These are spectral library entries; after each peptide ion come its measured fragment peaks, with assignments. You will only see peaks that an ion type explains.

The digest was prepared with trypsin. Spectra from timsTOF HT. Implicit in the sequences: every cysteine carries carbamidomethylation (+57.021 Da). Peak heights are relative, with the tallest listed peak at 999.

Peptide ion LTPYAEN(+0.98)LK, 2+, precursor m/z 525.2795
70.063 28 Imm-P
86.096 21 Imm-L/I
187.144 96 a2
201.085 36 AE internal
207.113 31 YA-CO internal
215.138 694 b2
233.128 883 PY-CO internal
235.109 72 YA internal
242.186 78 y2-H2O
260.196 999 y2
261.122 259 PY internal
316.112 69 AEN(+0.98) internal
332.158 72 PYA internal
375.220 33 y3
461.202 35 PYAE internal
479.175 25 YAEN(+0.98) internal
575.303 38 y5
576.230 68 PYAEN(+0.98) internal
738.378 37 y6
835.411 94 y7
Conf.: probable, 95%

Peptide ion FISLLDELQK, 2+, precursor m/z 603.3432
201.123 43 IS internal
233.164 999 a2
242.149 11 LQ internal
245.077 13 DE internal
257.159 24 y2-H2O
258.145 42 y2-NH3
261.159 243 b2
275.172 72 y2
296.196 16 ISL-H2O internal
314.206 24 ISL internal
330.181 86 b3-H2O
348.192 118 b3
358.160 23 LDE internal
388.255 40 y3
443.265 31 b4-H2O
461.273 15 b4
517.297 24 y4
632.323 37 y5
745.409 49 y6
945.523 83 y8
Conf.: secure, 99%